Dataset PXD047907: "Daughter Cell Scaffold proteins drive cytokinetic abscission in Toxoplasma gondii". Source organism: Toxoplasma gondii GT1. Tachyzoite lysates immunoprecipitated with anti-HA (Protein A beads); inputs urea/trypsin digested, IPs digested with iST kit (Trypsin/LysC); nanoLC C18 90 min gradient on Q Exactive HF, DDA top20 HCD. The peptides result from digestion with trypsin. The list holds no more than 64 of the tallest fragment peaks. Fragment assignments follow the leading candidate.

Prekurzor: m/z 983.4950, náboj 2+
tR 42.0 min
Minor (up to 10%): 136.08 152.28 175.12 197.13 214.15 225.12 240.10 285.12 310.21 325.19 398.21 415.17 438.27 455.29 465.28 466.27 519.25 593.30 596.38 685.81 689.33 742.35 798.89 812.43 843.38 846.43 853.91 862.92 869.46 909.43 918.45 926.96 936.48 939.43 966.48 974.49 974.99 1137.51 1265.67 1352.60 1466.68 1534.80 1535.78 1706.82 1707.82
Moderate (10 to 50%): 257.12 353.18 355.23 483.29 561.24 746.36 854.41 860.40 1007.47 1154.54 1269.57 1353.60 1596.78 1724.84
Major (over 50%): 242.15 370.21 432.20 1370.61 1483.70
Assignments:
  175.12 y1 +R
  432.20 y3 +PC(cam)
  561.24 y4 +E
  689.33 y5 +K
  746.36 y6 +G
  860.40 y7 +N
  1007.47 y8 +F
  1154.54 y9 +F
  1269.57 y10 +D
  1370.61 y11 +T
  685.81 y11^2
  1483.70 y12 +I
  742.35 y12^2
  1596.78 y13 +L
  798.89 y13^2
  1724.84 y14 +Q
  862.92 y14^2
  926.96 y15^2 +Q
  242.15 b2 +IQ
  370.21 b3 +Q
  483.29 b4 +L
  596.38 b5 +I
  415.17 y3-17
  843.38 y7-17
  1137.51 y9-17
  1352.60 y11-18
  1353.60 y11-17
  1466.68 y12-17
  1706.82 y14-18
  1707.82 y14-17
  853.91 y14-18^2
  854.41 y14-17^2
  918.45 y15-17^2
  225.12 b2-17
  353.18 b3-17
  465.28 b4-18
  466.27 b4-17
  214.15 a2
  455.29 a4
  974.49 prec-18^2
  257.12 int. QQ
  355.23 int. QLI
  974.99 prec-18^2 13C
Best match: IQQLITDFFNGKEPC(cam)R (prob. 99%)
Precursor mass error: -1.2 ppm; Bonds covered: 14 of 15; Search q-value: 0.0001; Species: Toxoplasma gondii; Neutral mass: 1964.975 Da; Residues the ladder does not order: P14-C15